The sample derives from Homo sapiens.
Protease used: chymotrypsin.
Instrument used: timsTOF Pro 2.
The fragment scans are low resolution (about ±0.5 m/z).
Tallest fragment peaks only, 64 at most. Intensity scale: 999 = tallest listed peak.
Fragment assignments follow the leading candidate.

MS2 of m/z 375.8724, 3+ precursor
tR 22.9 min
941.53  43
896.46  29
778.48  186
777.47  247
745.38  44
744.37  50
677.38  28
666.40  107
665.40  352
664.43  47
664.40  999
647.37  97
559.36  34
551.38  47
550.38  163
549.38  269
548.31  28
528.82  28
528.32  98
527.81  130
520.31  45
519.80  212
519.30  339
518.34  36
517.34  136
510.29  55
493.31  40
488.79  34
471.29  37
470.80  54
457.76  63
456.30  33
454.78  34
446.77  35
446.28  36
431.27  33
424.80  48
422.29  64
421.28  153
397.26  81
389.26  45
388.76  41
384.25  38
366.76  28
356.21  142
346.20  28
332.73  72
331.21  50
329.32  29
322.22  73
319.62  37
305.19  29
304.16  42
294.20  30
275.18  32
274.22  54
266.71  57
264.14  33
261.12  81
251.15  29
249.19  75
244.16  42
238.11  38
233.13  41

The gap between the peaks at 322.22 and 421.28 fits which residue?
The residue mass of valine (V) is 99.07, which matches the gap of 99.06.

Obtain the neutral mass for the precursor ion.
1124.595 Da, found by subtracting 1.00728 from the m/z and multiplying the difference by 3.

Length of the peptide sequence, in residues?
The peptide has 9 residues.

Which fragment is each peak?
mz,ion
304.16,y2-H2O
322.22,y2
331.21,b3-H2O
332.73,y5^2
389.26,y6^2
421.28,y3
470.80,y7^2
527.81,y8^2
549.38,y4
647.37,y5-NH3
664.40,y5
777.47,y6

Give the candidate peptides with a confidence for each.
ANYIDKVRF
ID confidence: very strong

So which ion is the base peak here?
The m/z 664.40 peak is y5, meaning the last 5 residues (DKVRF), charge 1+.

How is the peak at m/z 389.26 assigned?
m/z: 389.26 | Ion: y6^2 | Description: the last 6 residues (IDKVRF), charge 2+

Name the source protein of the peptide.
Vimentin (VIM, P08670), residues 115 to 123.

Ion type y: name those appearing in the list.
y2, y3, y4, y5, y6, y7 and y8.